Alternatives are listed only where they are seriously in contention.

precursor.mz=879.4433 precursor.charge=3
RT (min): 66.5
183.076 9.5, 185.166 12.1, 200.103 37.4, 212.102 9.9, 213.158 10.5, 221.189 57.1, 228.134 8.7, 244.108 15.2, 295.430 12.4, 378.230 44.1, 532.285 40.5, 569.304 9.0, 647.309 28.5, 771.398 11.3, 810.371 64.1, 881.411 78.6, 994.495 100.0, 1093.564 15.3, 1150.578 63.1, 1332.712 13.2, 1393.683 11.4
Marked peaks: 532.285 = y(5)+, 647.309 = y(6)+ +D, 810.371 = y(7)+ +Y, 881.411 = y(8)+ +A, 994.495 = y(9)+ +L, 1093.564 = y(10)+ +V, 1150.578 = y(11)+ +G, 1393.683 = y(13)+ +GW, 200.103 = b(2)+ +AQ, 569.304 = b(6)+, 771.398 = b(8)+ +TT, 183.076 = b(2)-NH3+, 185.166 = int VL-CO, 213.158 = int VL, 228.134 = int LN, 244.108 = int GW
Peptide: AQLNAATTTVQGSGWGVLAYDATGQR, probability 90%
Formula: C113H178N34O39
Monoisotopic mass: 2635.2990 Da
Precursor mass error: +3.4 ppm
Share of listed intensity explained: 79%
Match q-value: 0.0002

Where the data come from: The sample is from Frankia alni ACN14a. Proteins briefly run into SDS-PAGE, excised as a single band, trypsin-digested; peptides analysed by nanoLC-MS/MS on a Q Exactive HF. Recorded for this sample: strain: ACN14a. Enzymatic digestion was performed using trypsin.